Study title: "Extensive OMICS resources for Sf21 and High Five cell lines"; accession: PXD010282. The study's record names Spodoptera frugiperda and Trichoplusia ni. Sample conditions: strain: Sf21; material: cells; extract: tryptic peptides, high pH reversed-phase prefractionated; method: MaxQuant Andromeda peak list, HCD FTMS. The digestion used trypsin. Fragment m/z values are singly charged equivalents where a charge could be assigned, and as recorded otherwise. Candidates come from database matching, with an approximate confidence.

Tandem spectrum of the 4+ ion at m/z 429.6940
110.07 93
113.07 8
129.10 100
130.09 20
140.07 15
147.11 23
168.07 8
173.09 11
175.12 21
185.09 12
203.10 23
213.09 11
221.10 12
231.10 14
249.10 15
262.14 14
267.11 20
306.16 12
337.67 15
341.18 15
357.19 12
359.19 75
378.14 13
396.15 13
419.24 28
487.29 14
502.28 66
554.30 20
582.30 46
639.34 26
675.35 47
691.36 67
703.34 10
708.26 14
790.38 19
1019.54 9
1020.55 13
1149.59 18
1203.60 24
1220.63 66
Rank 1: TEEHESNVDGMKPDK
Confidence: confident
Elemental formula: C69H110N20O29S | Calculated monoisotopic mass: 1714.7468 Da | Matched intensity: 47% | Backbone bonds with an ion: 7 of 14 | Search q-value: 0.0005 | From protein: Ran-binding protein 3 (LOC118261883, A0A9R0CTH2) | Organism: Spodoptera frugiperda | Precursor neutral mass: 1714.747 Da | Residues the ladder does not order: T1-E2, E3-V8, G10-M11
Explained peaks:
  110.07 imm. H
  129.10 y1-H2O
  130.09 y1-NH3
  147.11 y1
  203.10 a2
  213.09 b2-H2O
  231.10 b2
  262.14 y2
  341.18 y3-H2O
  359.19 y3
  378.14 int. EEH-H2O
  396.15 int. EEH
  487.29 y4
  675.35 y6
  790.38 y7